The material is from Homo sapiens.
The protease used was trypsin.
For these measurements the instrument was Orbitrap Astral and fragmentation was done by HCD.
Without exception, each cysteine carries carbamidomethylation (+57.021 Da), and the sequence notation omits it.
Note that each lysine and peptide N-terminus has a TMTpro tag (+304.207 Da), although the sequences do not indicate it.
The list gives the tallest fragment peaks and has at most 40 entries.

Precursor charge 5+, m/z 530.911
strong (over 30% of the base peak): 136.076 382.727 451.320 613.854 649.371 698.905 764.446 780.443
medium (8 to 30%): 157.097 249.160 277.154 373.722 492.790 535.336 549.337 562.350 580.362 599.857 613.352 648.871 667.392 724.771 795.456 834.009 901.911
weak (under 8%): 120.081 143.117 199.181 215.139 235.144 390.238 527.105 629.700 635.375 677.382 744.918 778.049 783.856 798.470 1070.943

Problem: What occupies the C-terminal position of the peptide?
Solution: Lysine, symbol K.

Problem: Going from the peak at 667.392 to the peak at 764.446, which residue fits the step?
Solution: A residue mass of 97.053, that of proline (P), matches the observed gap of 97.054.

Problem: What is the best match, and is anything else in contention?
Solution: {"REPLPSLEAVYLITPSEK": "confident"}

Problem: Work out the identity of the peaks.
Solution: b9++ at 649.37 | b8++ at 613.85 | b10++ at 698.91 | immonium Y at 136.08 | y1 at 451.32 | y4 at 764.45 | b11++ at 780.44 | y4++ at 382.73 | y3 at 667.39 | internal YL-CO at 249.16 | y4-H2O++ at 373.72 | b6++ at 492.79 | y2 at 580.36 | internal YL at 277.15 | b7++ at 549.34 | y2-H2O at 562.35 | internal YLI at 390.24 | internal IT at 215.14

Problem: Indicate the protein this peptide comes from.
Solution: Syntaxin-binding protein 1 (STXBP1, P61764), residues 65 to 82.